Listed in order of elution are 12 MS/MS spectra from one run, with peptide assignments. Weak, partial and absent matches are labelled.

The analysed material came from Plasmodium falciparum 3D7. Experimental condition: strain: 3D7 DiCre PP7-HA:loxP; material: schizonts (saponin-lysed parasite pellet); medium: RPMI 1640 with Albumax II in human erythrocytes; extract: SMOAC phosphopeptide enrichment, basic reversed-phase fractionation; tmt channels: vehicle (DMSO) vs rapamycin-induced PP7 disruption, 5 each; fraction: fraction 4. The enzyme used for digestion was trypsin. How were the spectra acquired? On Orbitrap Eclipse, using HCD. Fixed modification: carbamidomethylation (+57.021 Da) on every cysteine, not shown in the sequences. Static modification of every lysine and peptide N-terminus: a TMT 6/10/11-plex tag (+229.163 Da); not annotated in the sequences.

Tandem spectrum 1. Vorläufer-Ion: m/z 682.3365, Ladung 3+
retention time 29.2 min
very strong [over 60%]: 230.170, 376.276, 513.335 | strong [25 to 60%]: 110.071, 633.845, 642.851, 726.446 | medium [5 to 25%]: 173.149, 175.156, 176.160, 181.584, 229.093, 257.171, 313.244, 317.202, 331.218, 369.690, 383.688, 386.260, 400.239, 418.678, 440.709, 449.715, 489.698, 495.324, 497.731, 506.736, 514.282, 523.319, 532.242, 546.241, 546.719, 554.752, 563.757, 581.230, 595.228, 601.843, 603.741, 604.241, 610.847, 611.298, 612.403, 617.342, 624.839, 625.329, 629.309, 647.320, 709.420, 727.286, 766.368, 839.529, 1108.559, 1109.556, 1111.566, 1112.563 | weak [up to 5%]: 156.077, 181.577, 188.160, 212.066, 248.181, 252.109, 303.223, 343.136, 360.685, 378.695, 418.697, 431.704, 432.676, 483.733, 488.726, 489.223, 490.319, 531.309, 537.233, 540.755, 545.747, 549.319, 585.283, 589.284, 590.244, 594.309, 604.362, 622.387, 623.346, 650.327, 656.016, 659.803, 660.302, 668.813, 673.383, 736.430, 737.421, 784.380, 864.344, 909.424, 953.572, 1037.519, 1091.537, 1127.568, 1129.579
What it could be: {"TS[Phospho]NDHNNNINVHK": "90%", "T[Phospho]SNDHNNNINVHK": "5%"}
The peaks do not settle the modification site.
Chemical formula: C76[13C]8H136N25[15N]2O30P
Share of listed intensity explained: 55%
Protein: Multidrug resistance protein 2 (PF3D7_1447900, Q8IKZ6)
Taxon: Plasmodium falciparum
Neutral mass: 2043.988 Da
Residues whose order the peaks leave open: S2-D4
Identified fragments, taking the likeliest candidate: {"230.170": "intact tag", "513.335": "y2", "376.276": "y1", "110.071": "H immonium", "726.446": "y4", "629.309": "b4-H3PO4", "612.403": "y3", "554.752": "b8-H3PO4++", "257.171": "y2++", "440.709": "b6-H3PO4++", "497.731": "b7-H3PO4++", "383.688": "b5-H3PO4++", "727.286": "b4", "611.298": "b9-H3PO4++", "400.239": "b2-H3PO4", "604.241": "b8++ 13C", "229.093": "internal NN", "603.741": "b8++", "489.698": "b6++", "514.282": "b3-H3PO4", "766.368": "b5-H3PO4", "839.529": "y5", "595.228": "b3-NH3", "546.719": "b7++", "331.218": "b1", "709.420": "y4-NH3", "495.324": "y2-H2O", "432.676": "b5++", "343.136": "internal NNN", "864.344": "b5", "953.572": "y6", "252.109": "internal HN", "303.223": "a1"}

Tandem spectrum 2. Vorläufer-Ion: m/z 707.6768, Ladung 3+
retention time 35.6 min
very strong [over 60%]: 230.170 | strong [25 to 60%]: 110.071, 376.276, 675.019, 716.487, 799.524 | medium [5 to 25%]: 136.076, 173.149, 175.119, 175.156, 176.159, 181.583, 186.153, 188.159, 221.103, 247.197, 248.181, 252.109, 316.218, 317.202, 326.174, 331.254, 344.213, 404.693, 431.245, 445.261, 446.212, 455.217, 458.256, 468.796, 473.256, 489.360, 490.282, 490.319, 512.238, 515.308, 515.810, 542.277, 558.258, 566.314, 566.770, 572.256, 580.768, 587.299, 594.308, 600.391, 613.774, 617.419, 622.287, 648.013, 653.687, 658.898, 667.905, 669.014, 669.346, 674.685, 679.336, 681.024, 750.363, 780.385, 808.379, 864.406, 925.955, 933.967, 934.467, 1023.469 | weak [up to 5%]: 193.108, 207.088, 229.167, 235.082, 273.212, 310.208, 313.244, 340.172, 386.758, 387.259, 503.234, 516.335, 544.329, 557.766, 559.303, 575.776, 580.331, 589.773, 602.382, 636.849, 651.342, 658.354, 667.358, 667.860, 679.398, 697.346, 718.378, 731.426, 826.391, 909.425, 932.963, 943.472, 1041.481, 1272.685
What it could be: {"NES[Phospho]HETNHM[Oxidation]VQLK": "90%", "NESHET[Phospho]NHM[Oxidation]VQLK": "10%"}
The peaks do not settle the modification site.
Chemical formula: C80[13C]8H144N23[15N]2O31PS
Share of listed intensity explained: 48%
Protein: U4/U6.U5 tri-snRNP-associated protein 1, putative (PF3D7_0323700, O97303)
Taxon: Plasmodium falciparum
Neutral mass: 2120.009 Da
Residues whose order the peaks leave open: S3-M9
Identified fragments, taking the likeliest candidate: {"230.170": "intact tag", "376.276": "y1", "675.019": "prec-H3PO4+++", "110.071": "H immonium", "716.487": "y4", "799.524": "y5-CH4SO", "617.419": "y3", "489.360": "y2", "1023.469": "b7-H3PO4", "344.213": "b1", "679.336": "b4-H3PO4", "473.256": "b2", "542.277": "b3-H3PO4", "580.768": "b8-H3PO4++", "600.391": "y3-NH3", "808.379": "b5-H3PO4", "404.693": "b5-H3PO4++", "445.261": "a2", "316.218": "a1", "455.217": "b6-H3PO4++", "512.238": "b7-H3PO4++", "909.425": "b6-H3PO4", "340.172": "b4-H3PO4++"}

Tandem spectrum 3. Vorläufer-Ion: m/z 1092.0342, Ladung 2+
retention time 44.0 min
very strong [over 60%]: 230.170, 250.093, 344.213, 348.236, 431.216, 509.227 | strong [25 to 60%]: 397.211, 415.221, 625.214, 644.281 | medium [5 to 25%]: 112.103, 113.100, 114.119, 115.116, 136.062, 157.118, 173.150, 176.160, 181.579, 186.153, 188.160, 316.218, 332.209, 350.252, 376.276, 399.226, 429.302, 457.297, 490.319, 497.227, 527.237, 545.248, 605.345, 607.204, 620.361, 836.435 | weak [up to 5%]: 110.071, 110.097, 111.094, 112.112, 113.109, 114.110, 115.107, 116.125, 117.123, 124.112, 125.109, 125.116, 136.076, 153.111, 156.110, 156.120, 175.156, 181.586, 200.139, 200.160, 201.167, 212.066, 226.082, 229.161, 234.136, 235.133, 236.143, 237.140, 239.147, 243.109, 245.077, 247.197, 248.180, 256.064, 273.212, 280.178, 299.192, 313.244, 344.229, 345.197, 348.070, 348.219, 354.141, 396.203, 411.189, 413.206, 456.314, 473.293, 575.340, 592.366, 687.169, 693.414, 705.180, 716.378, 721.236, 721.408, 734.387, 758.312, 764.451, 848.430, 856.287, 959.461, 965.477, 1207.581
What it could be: {"NIYTDEQNQNEDNK": "99%"}
Chemical formula: C85[13C]8H145N23[15N]2O35
Share of listed intensity explained: 31%
Protein: Trafficking protein particle complex subunit 8, putative (PF3D7_0505100, Q8I451)
Taxon: Plasmodium falciparum
Neutral mass: 2182.054 Da
Residues whose order the peaks leave open: Q7-N8
Identified fragments: {"230.170": "intact tag", "344.213": "b1", "457.297": "b2", "490.319": "y2", "429.302": "a2", "316.218": "a1", "836.435": "b5", "376.276": "y1", "620.361": "b3", "605.345": "y3", "473.293": "y2-NH3", "965.477": "b6", "848.430": "y5", "721.408": "b4", "734.387": "y4", "592.366": "a3", "136.076": "Y immonium", "959.461": "y6-NH3", "1207.581": "b8", "716.378": "y4-H2O", "693.414": "a4"}

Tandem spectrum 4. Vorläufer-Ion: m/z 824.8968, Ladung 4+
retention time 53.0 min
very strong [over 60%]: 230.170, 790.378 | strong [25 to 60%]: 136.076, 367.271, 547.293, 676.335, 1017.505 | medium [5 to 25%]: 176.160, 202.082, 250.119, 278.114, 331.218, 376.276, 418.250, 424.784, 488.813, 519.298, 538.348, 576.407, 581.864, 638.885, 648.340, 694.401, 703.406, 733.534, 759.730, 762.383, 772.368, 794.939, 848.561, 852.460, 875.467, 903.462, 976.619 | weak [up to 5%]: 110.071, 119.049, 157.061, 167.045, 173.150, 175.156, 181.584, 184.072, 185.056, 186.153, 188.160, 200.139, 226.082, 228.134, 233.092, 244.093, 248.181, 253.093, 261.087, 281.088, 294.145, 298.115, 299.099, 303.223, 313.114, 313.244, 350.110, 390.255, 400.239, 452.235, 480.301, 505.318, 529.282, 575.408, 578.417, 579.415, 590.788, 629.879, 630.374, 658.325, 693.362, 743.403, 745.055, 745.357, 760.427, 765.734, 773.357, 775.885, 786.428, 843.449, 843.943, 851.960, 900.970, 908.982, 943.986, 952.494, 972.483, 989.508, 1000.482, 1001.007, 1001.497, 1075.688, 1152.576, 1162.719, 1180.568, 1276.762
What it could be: {"TSEENINYNSNNS[Phospho]NENSVQDKK isolated at M+1": "90%"}
Chemical formula: C124[13C]12H219N35[15N]3O54P
Share of listed intensity explained: 82%
Neutral mass: 3295.558 Da (M+1 peak)
Residues whose order the peaks leave open: N9-S13
Identified fragments: {"790.378": "b5", "230.170": "intact tag", "676.335": "b4", "547.293": "b3", "136.076": "Y immonium", "367.271": "y2++", "1017.505": "b7", "376.276": "y1", "903.462": "b6", "733.534": "y2", "762.383": "a5", "488.813": "y4++", "581.864": "y6++", "648.340": "a4", "418.250": "b2", "875.467": "a6", "638.885": "y7++", "331.218": "b1", "519.298": "a3", "794.939": "y10-H3PO4++", "976.619": "y4", "424.784": "y3++", "538.348": "y5++", "278.114": "internal NY", "848.561": "y3", "202.082": "internal NS", "250.119": "internal NY-CO", "852.460": "y11-H3PO4++ 13C", "772.368": "b5-H2O", "694.401": "y8-H2O++", "703.406": "y8++", "226.082": "internal EN-H2O", "184.072": "internal NS-H2O", "760.427": "y9++", "773.357": "b5-NH3", "630.374": "y7-NH3++", "851.960": "y11-H3PO4++", "989.508": "a7", "1180.568": "b8", "1000.482": "b7-NH3", "303.223": "a1", "244.093": "internal EN", "529.282": "b3-H2O", "400.239": "b2-H2O", "200.139": "internal NI-CO", "1276.762": "y7", "1075.688": "y5", "228.134": "internal NI", "480.301": "y4-NH3++", "658.325": "b4-H2O", "390.255": "a2", "1162.719": "y6", "908.982": "y12-H3PO4++", "952.494": "y13-H3PO4++", "1152.576": "a8", "629.879": "y7-H2O++"}

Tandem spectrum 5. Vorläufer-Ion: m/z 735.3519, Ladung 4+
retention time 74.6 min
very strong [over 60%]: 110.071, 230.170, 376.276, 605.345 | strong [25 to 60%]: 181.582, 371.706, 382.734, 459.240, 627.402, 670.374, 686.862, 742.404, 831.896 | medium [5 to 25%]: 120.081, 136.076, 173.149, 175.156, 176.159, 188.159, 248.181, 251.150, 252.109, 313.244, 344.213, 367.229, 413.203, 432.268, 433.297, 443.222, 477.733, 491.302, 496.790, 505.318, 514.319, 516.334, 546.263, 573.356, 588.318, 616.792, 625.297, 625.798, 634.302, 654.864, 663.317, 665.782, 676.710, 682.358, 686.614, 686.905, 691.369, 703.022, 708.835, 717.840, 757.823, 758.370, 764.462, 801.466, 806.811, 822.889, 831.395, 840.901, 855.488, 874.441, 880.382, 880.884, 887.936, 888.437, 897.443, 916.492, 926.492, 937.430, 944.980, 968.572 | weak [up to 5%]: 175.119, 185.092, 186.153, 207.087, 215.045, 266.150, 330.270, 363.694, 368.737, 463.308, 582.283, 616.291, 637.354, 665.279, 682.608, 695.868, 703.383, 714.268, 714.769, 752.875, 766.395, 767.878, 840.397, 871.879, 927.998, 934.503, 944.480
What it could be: {"NDSRNS[Phospho]SHASPS[Phospho]VELLLHNDK": "25%", "NDSRNSSHAS[Phospho]PS[Phospho]VELLLHNDK": "20%", "NDSRNS[Phospho]SHAS[Phospho]PSVELLLHNDK": "15%", "NDSRNS[Phospho]S[Phospho]HASPSVELLLHNDK": "10%", "anything else": "30%"}
The peaks do not settle the modification site.
Neutral mass: 2937.378 Da
Identified fragments, taking the likeliest candidate: {"230.170": "intact tag", "110.071": "H immonium", "376.276": "y1", "605.345": "y3", "742.404": "y4", "371.706": "y4++", "459.240": "b2", "491.302": "y2", "855.488": "y5", "880.884": "b14-H3PO4++ 13C", "880.382": "b14-H3PO4++", "344.213": "b1", "968.572": "y6", "443.222": "b6-H3PO4++", "588.318": "y3-NH3", "634.302": "b10-H3PO4++"}

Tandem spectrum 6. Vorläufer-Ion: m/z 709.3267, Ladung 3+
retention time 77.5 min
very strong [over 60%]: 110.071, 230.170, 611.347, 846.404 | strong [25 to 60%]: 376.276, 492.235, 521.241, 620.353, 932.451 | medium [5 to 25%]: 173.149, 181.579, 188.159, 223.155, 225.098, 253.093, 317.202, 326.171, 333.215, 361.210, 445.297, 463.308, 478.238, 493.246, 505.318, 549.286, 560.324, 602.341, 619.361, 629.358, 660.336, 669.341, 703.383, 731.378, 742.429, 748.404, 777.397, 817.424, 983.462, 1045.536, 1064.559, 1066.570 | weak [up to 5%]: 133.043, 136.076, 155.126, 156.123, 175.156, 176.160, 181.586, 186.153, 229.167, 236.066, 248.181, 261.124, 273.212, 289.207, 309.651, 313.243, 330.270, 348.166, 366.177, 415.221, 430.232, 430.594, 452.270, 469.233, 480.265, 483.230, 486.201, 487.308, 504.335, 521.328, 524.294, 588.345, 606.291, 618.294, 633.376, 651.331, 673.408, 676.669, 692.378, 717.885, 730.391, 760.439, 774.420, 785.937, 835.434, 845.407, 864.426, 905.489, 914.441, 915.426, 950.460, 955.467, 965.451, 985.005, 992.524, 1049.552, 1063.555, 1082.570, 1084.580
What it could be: {"MCPLDHIDS[Phospho]ENEK": "99%"}
Chemical formula: C80[13C]8H143N20[15N]2O32PS2
Share of listed intensity explained: 57%
Protein: Malaria antigen (PF3D7_1325400, Q8IE65)
Taxon: Plasmodium falciparum
Neutral mass: 2124.958 Da
Residues whose order the peaks leave open: I7-D8
Identified fragments: {"846.404": "b5", "230.170": "intact tag", "110.071": "H immonium", "521.241": "b2", "932.451": "y6-H3PO4", "376.276": "y1", "492.235": "b6++", "731.378": "b4", "361.210": "b1", "817.424": "y5-H3PO4", "1045.536": "y7-H3PO4", "748.404": "y4", "619.361": "y3", "983.462": "b6", "505.318": "y2", "493.246": "a2", "703.383": "a4", "225.098": "internal DH-CO", "253.093": "internal DH", "333.215": "a1", "326.171": "internal PLD", "606.291": "b8++", "487.308": "y2-H2O", "730.391": "y4-H2O", "955.467": "a6", "965.451": "b6-H2O", "366.177": "internal LDH", "486.201": "internal CPLD", "676.669": "prec-H3PO4+++", "133.043": "C(cam) immonium", "618.294": "b3", "483.230": "b6-H2O++"}

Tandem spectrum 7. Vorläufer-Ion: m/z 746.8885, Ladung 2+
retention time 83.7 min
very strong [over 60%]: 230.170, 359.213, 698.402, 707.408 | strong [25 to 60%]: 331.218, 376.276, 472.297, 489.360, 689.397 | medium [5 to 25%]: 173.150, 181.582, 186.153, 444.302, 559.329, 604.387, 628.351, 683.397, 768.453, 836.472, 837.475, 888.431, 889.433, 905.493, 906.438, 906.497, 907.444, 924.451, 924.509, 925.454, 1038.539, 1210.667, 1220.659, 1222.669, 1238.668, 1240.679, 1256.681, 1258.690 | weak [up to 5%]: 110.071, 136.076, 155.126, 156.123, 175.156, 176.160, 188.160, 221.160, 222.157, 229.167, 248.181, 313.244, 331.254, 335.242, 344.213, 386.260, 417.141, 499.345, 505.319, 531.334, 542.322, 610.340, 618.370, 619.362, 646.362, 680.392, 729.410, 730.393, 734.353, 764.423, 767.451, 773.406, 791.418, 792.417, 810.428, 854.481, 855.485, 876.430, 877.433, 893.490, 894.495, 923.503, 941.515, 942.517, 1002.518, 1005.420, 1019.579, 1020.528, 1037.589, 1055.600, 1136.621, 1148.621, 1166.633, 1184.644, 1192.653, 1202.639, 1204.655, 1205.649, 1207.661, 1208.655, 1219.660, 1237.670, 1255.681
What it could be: {"ELSS[Phospho]YDIK": "85%", "ELS[Phospho]SYDIK": "15%"}
The peaks do not settle the modification site.
Chemical formula: C58[13C]8H108N11[15N]2O23P
Share of listed intensity explained: 40%
Protein: Regulator of chromosome condensation-PP1-interacting protein (PF3D7_0919900, Q8I2V4)
Taxon: Plasmodium falciparum
Neutral mass: 1491.762 Da
Residues whose order the peaks leave open: none
Identified fragments, taking the likeliest candidate: {"230.170": "intact tag", "359.213": "b1", "489.360": "y2", "376.276": "y1", "331.218": "a1", "472.297": "b2", "444.302": "a2", "559.329": "b3", "628.351": "b4-H3PO4", "604.387": "y3", "906.438": "b6-H3PO4", "836.472": "y5-H3PO4", "923.503": "y6-H3PO4", "767.451": "y4", "531.334": "a3", "791.418": "b5-H3PO4", "136.076": "Y immonium"}

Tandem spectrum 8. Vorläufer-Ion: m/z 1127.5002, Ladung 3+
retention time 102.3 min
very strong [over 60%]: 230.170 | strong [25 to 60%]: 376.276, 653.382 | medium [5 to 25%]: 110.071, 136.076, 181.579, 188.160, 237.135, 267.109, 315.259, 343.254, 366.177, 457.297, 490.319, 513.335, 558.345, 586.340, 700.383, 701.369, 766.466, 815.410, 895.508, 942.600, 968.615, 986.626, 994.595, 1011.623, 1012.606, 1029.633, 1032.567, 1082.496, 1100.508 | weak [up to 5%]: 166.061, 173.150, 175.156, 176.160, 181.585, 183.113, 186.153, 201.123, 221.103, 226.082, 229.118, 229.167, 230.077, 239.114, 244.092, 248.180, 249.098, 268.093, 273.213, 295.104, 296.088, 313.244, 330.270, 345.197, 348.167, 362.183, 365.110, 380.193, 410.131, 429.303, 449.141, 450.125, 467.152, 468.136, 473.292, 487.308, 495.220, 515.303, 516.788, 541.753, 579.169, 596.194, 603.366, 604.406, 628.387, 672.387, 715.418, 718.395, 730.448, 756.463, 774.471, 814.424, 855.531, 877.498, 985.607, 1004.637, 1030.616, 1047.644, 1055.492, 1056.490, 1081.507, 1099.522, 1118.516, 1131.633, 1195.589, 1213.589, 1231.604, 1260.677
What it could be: {"INENNTS[Phospho]DIES[Phospho]DNGEVEVHEIYNK": "65%", "INENNT[Phospho]SDIES[Phospho]DNGEVEVHEIYNK": "30%"}
The peaks do not settle the modification site.
Protein: Lysine decarboxylase-like protein, putative (PF3D7_0413700, Q8I1V0)
Taxon: Plasmodium falciparum
Neutral mass: 3379.479 Da
Identified fragments, taking the likeliest candidate: {"230.170": "intact tag", "376.276": "y1", "653.382": "y3", "110.071": "H immonium", "490.319": "y2", "766.466": "y4", "895.508": "y5", "1032.567": "y6", "343.254": "b1", "315.259": "a1", "457.297": "b2", "586.340": "b3", "366.177": "internal EVH", "700.383": "b4", "136.076": "Y immonium", "558.345": "a3", "362.183": "internal HEI-H2O", "814.424": "b5", "380.193": "internal HEI", "473.292": "y2-NH3", "877.498": "y5-H2O", "1260.677": "y8", "495.220": "internal EVHE", "1099.522": "b8-H3PO4", "1131.633": "y7", "410.131": "internal IES[Phospho]", "348.167": "internal EVH-H2O", "516.788": "y6++", "429.303": "a2", "672.387": "a4"}

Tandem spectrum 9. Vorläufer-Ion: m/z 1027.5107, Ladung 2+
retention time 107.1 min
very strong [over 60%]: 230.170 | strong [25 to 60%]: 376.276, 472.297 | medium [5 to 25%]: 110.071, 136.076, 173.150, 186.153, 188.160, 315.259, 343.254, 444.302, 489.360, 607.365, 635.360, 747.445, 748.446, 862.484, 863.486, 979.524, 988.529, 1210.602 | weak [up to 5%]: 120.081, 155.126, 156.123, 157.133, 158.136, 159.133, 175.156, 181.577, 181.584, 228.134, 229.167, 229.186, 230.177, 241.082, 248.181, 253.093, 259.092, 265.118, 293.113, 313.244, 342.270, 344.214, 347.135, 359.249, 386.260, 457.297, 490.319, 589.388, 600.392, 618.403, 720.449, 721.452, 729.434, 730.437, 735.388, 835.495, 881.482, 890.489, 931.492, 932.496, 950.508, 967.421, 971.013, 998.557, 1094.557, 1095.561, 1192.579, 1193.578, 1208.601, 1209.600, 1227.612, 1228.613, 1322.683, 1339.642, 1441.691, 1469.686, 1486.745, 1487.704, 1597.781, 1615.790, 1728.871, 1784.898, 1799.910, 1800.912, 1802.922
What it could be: {"IEYINYS[Phospho]DEEIK": "99%"}
Chemical formula: C84[13C]8H143N16[15N]2O32P
Share of listed intensity explained: 68%
Protein: Cytochrome b5, putative (PF3D7_1232300, Q8I599)
Taxon: Plasmodium falciparum
Neutral mass: 2053.007 Da
Residues whose order the peaks leave open: Y6-D8
Identified fragments: {"230.170": "intact tag", "472.297": "b2", "376.276": "y1", "635.360": "b3", "315.259": "a1", "343.254": "b1", "748.446": "b4", "489.360": "y2", "607.365": "a3", "444.302": "a2", "747.445": "y4", "1210.602": "b8-H3PO4 13C", "862.484": "b5", "136.076": "Y immonium", "1209.600": "b8-H3PO4", "618.403": "y3", "730.437": "b4-H2O", "720.449": "a4", "729.434": "y4-H2O", "931.492": "y6-H3PO4", "265.118": "internal EY-CO", "600.392": "y3-H2O", "259.092": "internal EE", "1208.601": "y8-H3PO4", "241.082": "internal EE-H2O", "293.113": "internal EY", "228.134": "internal IN", "359.249": "y1-NH3"}

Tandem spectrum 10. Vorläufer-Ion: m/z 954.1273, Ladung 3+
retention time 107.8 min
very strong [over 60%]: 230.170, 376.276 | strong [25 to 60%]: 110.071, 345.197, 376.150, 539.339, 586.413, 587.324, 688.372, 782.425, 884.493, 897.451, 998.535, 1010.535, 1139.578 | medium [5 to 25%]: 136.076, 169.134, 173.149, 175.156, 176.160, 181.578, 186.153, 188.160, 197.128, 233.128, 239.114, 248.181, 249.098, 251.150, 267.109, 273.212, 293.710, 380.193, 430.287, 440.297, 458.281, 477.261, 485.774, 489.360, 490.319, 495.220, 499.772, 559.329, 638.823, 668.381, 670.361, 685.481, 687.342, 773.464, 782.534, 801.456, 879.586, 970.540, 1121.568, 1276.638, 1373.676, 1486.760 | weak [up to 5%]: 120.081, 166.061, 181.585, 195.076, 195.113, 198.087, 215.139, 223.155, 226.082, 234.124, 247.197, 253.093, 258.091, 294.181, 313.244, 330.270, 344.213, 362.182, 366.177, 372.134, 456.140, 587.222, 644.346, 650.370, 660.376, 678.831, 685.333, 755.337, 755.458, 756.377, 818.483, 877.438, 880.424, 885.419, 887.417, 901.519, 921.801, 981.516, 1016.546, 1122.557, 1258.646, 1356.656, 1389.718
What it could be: {"DIETLT[Phospho]NPYDIHEIDNEYK": "99%"}
Chemical formula: C118[13C]8H193N26[15N]2O45P
Share of listed intensity explained: 68%
Protein: DNA repair protein RAD14, putative (PF3D7_0710400, A0A143ZWE7)
Taxon: Plasmodium falciparum
Neutral mass: 2859.360 Da
Residues whose order the peaks leave open: T6-D10
Identified fragments: {"230.170": "intact tag", "376.276": "y1", "110.071": "H immonium", "998.535": "b7-H3PO4", "587.324": "b3", "688.372": "b4", "376.150": "internal PYD", "345.197": "b1", "782.425": "y4", "1010.535": "y6", "1139.578": "y7", "539.339": "y2", "897.451": "y5", "884.493": "b6-H3PO4", "1373.676": "b10-H3PO4", "267.109": "internal HE", "1276.638": "y8", "801.456": "b5", "458.281": "b2", "380.193": "internal IHE", "670.361": "b4-H2O", "430.287": "a2", "239.114": "internal HE-CO", "668.381": "y3", "251.150": "internal IH", "136.076": "Y immonium", "1486.760": "b11-H3PO4", "638.823": "y8++", "773.464": "a5", "1121.568": "y7-H2O", "249.098": "internal HE-H2O", "495.220": "internal DIHE", "559.329": "a3", "197.128": "internal TL-H2O", "362.182": "internal IHE-H2O", "223.155": "internal IH-CO", "660.376": "a4", "650.370": "y3-H2O", "755.337": "internal PYDIHE", "366.177": "internal DIH", "1122.557": "y7-NH3", "1258.646": "b9-H3PO4", "880.424": "y5-NH3", "1389.718": "y9", "215.139": "internal TL"}

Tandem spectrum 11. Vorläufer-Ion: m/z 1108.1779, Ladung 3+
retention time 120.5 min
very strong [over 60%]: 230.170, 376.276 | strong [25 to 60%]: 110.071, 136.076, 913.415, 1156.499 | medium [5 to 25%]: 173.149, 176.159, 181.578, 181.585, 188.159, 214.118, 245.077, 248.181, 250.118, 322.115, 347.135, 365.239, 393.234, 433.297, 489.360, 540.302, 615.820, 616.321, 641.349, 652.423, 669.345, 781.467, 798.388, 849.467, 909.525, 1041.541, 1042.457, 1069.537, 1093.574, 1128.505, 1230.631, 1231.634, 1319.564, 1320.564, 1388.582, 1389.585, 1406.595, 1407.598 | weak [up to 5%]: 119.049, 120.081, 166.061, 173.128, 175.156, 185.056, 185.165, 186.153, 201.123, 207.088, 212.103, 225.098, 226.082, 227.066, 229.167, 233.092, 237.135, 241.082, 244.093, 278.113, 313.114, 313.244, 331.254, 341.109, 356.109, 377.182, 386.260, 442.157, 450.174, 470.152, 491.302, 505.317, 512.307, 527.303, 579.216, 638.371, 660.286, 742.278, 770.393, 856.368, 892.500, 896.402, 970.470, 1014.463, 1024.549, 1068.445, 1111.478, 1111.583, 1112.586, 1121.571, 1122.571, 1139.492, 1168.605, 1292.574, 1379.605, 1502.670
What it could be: {"YFEEDENYSLVNYVHS[Phospho]DQEYIK": "90%", "YFEEDENYSLVNY[Phospho]VHSDQEYIK": "10%"}
The peaks do not settle the modification site.
Chemical formula: C142[13C]8H215N30[15N]2O51P
Share of listed intensity explained: 74%
Protein: ES2 protein, putative (PF3D7_1110900, Q8IIQ3)
Taxon: Plasmodium falciparum
Neutral mass: 3321.512 Da
Residues whose order the peaks leave open: L10-S16
Identified fragments, taking the likeliest candidate: {"230.170": "intact tag", "376.276": "y1", "136.076": "Y immonium", "913.415": "b5", "110.071": "H immonium", "1156.499": "b7", "669.345": "b3", "393.234": "b1", "1042.457": "b6", "489.360": "y2", "652.423": "y3", "798.388": "b4", "540.302": "b2", "365.239": "a1", "1389.585": "b9-H2O 13C", "1407.598": "b9 13C", "1231.634": "y8-H3PO4 13C", "909.525": "y5", "616.321": "y8-H3PO4++ 13C", "250.118": "internal NY-CO", "1230.631": "y8-H3PO4", "1093.574": "y7-H3PO4", "1388.582": "b9-H2O", "615.820": "y8-H3PO4++", "245.077": "internal ED", "1406.595": "b9", "781.467": "y4", "1128.505": "a7", "1320.564": "b8 13C", "214.118": "internal VN", "641.349": "a3", "1319.564": "b8", "120.081": "F immonium", "237.135": "internal VH", "1014.463": "a6", "227.066": "internal ED-H2O", "244.093": "internal EN", "377.182": "internal VNY", "1024.549": "y6", "278.113": "internal NY", "892.500": "y5-NH3", "226.082": "internal EN-H2O", "512.307": "a2", "770.393": "a4", "173.128": "internal SL-CO", "201.123": "internal SL"}

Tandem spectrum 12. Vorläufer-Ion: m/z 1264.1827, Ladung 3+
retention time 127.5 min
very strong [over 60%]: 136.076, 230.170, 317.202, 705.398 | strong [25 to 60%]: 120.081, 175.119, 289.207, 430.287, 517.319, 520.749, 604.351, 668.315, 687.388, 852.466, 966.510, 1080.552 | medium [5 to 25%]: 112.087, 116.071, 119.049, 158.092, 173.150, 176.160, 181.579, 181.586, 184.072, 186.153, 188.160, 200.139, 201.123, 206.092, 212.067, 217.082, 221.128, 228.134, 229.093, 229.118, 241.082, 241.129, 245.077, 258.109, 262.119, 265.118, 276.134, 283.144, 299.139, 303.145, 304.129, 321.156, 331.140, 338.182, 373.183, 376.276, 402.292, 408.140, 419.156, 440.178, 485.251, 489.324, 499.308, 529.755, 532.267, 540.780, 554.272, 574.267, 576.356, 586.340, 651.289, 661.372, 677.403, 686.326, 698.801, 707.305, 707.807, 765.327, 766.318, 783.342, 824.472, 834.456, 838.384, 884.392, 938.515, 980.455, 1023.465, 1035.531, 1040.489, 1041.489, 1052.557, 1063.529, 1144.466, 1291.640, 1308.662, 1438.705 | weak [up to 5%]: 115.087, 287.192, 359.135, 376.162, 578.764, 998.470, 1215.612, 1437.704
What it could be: {"SLSSTFNNIDEYYYS[Phospho]ADEEDTRDNS[Phospho]FYR": "40%", "SLSSTFNNIDEYY[Phospho]YSADEEDTRDNS[Phospho]FYR": "20%", "SLSSTFNNIDEYYY[Phospho]SADEEDTRDNS[Phospho]FYR": "15%", "SLSSTFNNIDEY[Phospho]YYSADEEDTRDNS[Phospho]FYR": "15%"}
The peaks do not settle the modification site.
Protein: choline-phosphate cytidylyltransferase (PF3D7_1316600, Q8IEE9)
Taxon: Plasmodium falciparum
Neutral mass: 3789.526 Da
Identified fragments, taking the likeliest candidate: {"230.170": "intact tag", "136.076": "Y immonium", "317.202": "b1", "705.398": "b5", "175.119": "y1", "668.315": "y5-H3PO4", "120.081": "F immonium", "517.319": "b3", "430.287": "b2", "520.749": "y8-H3PO4++", "604.351": "b4", "966.510": "b7", "1080.552": "b8", "687.388": "b5-H2O", "852.466": "b6", "289.207": "a1", "677.403": "a5", "402.292": "a2", "485.251": "y3", "245.077": "internal DE", "586.340": "b4-H2O", "338.182": "y2", "321.156": "y2-NH3", "783.342": "y6-H3PO4", "554.272": "y4-H3PO4", "158.092": "y1-NH3", "707.807": "y11-H3PO4++ 13C", "576.356": "a4", "707.305": "y11-H3PO4++", "824.472": "a6", "1308.662": "b10", "262.119": "internal FN", "229.093": "internal NN", "489.324": "a3", "373.183": "internal DTR", "834.456": "b6-H2O", "200.139": "internal NI-CO", "112.087": "R-NH3 immonium", "499.308": "b3-H2O", "1052.557": "a8", "1041.489": "y8-H3PO4 13C", "1063.529": "b8-NH3", "229.118": "internal ID", "1040.489": "y8-H3PO4", "217.082": "internal DT", "1438.705": "b11 13C", "938.515": "a7", "408.140": "internal DEY", "201.123": "internal LS", "228.134": "internal NI", "1291.640": "b10-NH3", "376.162": "internal FNN", "1437.704": "b11"}